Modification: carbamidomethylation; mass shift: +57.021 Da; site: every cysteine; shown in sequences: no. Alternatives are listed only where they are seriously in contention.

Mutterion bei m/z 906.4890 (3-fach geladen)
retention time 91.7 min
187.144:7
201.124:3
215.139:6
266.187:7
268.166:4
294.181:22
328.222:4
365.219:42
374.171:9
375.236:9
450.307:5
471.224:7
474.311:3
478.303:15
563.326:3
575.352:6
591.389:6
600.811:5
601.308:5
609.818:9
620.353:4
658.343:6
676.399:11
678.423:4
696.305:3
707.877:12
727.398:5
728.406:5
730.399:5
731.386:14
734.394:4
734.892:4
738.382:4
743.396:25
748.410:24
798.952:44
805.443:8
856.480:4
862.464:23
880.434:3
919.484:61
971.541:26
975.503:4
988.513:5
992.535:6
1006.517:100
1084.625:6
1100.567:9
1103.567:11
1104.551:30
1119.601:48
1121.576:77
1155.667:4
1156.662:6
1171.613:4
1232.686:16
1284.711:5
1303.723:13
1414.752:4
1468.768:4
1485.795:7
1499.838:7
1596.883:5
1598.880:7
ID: QIALHGQPFEPPVAIISGGETTVTVR (0.99)
Chemical formula: C122H197N33O37; Precursor error: -3.5 ppm; Intensity explained: 86%; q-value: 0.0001; Measured neutral mass: 2716.445 Da; Residues the ladder does not order: Q1-H5, P8-F9, T22-V23, T24-R26
Matched peaks: 201.124 int IS | 268.166 int PVA | 294.181 int PPV | 365.219 int PPVA | 374.171 int PFE | 375.236 y_3 | 471.224 int PFEP | 478.303 int PPVAI | 563.326 b_5 | 575.352 y_5 | 591.389 int PPVAII | 600.811 b_11-H2O++ | 601.308 b_11-NH3++ | 609.818 b_11++ | 620.353 b_6 | 658.343 b_12++ | 676.399 y_6 | 707.877 b_13++ | 730.399 b_7-H2O | 731.386 b_7-NH3 | 734.394 b_14-H2O++ | 734.892 b_14-H2O++ isotope | 743.396 b_14++ | 748.410 b_7 | 798.952 y_16++ | 805.443 y_7 | 856.480 b_16++ | 862.464 y_8 | 919.484 y_9 | 975.503 b_9-NH3 | 988.513 y_10-H2O | 992.535 b_9 | 1006.517 y_10 | 1103.567 b_10-H2O | 1104.551 b_10-NH3 | 1119.601 y_11 | 1121.576 b_10 | 1232.686 y_12 | 1303.723 y_13 | 1414.752 b_13 | 1468.768 b_14-NH3 | 1485.795 b_14 | 1499.838 y_15 | 1596.883 y_16 | 1598.880 b_15

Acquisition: This one is from Methylocystis hydrogenophila. Recorded for this sample: strain: SC2; material: cells. The protease here was trypsin. Instrument of acquisition: Q Exactive.